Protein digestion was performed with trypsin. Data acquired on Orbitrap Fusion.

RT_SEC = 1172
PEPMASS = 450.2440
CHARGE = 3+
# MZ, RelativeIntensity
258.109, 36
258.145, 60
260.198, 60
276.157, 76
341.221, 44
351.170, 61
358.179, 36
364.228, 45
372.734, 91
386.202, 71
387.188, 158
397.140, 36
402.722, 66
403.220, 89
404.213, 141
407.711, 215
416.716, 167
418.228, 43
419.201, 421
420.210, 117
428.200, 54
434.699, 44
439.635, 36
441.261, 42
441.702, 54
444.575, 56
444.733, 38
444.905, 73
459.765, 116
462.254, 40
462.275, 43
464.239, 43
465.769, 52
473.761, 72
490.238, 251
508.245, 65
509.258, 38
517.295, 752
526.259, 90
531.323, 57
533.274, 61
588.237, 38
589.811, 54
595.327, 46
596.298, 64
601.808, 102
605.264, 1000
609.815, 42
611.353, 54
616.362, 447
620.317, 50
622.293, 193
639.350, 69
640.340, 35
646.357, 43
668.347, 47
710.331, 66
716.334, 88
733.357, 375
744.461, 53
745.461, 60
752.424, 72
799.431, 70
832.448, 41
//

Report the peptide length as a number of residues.
Number of residues: 11.

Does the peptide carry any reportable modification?
None.

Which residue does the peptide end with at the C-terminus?
The residue is lysine (K).

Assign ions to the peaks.
276.157 y2
404.213 y3
517.295 y4
616.362 y5
744.461 y6
372.734 y6++
419.201 b3
490.238 b4
605.264 b5
733.357 b6
416.716 b7++
601.808 b10++
258.145 y2-H2O
386.202 y3-H2O
387.188 y3-NH3
588.237 b5-NH3
716.334 b6-NH3
358.179 b6-H2O++
407.711 b7-H2O++
258.109 internal QE

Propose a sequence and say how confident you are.
#1 RFDADKVLQEK [99%]

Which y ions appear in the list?
y2, y3, y4, y5 and y6.

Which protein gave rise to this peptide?
ThiJ/PfpI family protein (NU08_1746, A0A444W192, Flavobacterium anhuiense), residues 98 to 108; it is shared, with other genes numbering 1.